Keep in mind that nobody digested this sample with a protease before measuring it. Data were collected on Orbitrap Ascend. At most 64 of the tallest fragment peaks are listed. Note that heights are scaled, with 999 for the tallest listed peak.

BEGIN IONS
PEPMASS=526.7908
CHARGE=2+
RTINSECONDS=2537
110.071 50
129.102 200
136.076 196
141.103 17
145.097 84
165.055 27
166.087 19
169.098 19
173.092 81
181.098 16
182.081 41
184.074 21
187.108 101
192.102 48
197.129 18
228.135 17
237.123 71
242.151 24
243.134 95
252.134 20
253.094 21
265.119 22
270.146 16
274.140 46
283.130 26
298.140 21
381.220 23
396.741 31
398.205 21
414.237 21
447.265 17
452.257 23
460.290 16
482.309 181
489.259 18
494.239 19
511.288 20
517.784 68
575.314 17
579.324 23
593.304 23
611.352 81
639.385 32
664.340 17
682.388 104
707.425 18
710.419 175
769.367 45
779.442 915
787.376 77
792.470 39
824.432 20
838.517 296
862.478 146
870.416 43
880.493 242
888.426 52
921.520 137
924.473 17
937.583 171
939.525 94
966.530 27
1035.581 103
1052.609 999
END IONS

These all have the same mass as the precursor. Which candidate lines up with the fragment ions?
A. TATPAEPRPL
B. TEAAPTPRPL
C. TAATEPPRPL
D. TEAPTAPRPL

The answer is A. The matched b and y ions number 8 for A, 2 for B, 4 for C and 2 for D.

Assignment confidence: 99%
Peak identities:
ion	m/z
y4	482.309
y5	611.352
y6	682.388
y7	779.442
y8	880.493
b2	173.092
b3	274.140
b8	824.432
y7-H2O++	381.220
y8-H2O	862.478
a2	145.097
prec-H2O++	517.784
int(ATP-H2O)	252.134
int(ATP)	270.146
int(PAE)	298.140